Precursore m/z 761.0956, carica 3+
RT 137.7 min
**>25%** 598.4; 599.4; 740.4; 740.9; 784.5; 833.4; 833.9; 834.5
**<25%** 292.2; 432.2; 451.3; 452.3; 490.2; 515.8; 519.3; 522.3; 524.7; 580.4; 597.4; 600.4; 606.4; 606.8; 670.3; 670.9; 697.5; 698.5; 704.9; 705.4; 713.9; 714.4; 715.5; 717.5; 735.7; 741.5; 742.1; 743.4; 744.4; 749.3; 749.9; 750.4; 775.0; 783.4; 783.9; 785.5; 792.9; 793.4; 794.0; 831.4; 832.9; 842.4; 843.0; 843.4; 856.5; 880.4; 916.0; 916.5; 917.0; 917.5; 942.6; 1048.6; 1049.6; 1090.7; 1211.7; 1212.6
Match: [+304.2071]-LWTETIYQSASVFK[+304.2071] (prob. 99%)
Modifications: a TMTpro tag on the N-terminus and a TMTpro tag on K14
Chemical formula: C95[13C]14H167N19[15N]4O29
Calculated mass: 2280.2651 Da
Precursor mass error: -0.1 ppm
Explained intensity: 64%
Bonds covered: 9 of 13
Source protein: SEC14-like protein 1 (SEC14L1, Q92503)
Organism: Homo sapiens
Neutral mass: 2280.265 Da
Order not shown by the fragments: L1-T3, E4-I6
Fragment ions: y2 at 598.4, b12-H2O++ at 833.9, y2 isotope at 599.4, y4 at 784.5, b10-H2O++ at 740.4, y1 at 451.3, b11-H2O++ at 783.9, b13++ at 916.5, b6 at 1048.6, b10++ at 749.3, b3 at 705.4, b9++ at 713.9, b9-H2O++ at 704.9, y3 at 697.5, b6 isotope at 1049.6, y4 isotope at 785.5, y1 isotope at 452.3, b11++ at 792.9, b12++ at 842.4, b7-H2O++ at 597.4, b8++ at 670.3, b7++ at 606.4, b7 at 1211.7, b7 isotope at 1212.6, y3 isotope at 698.5, y6 at 942.6

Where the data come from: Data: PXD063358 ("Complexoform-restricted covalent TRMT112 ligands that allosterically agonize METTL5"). This sample is of Homo sapiens origin. Experimental condition: strain: Ramos; material: cells; extract: streptavidin enrichment of probe-labelled proteins (protein-directed ABPP); method: TMT multiplex, MS3, Orbitrap; multiplexed conditions: DMSO or competitors FWG-1A, FWG-1B, FWG-2A, FWG-2B (50 µM, 3 h) followed by alkyne probes FWG-3A, FWG-3B, FWG-4A, FWG-4B (10 µM, 1 h); fraction: 01. Protease used: trypsin. MS/MS fragmentation: CID. Expect fragment mass errors of up to 0.5 m/z.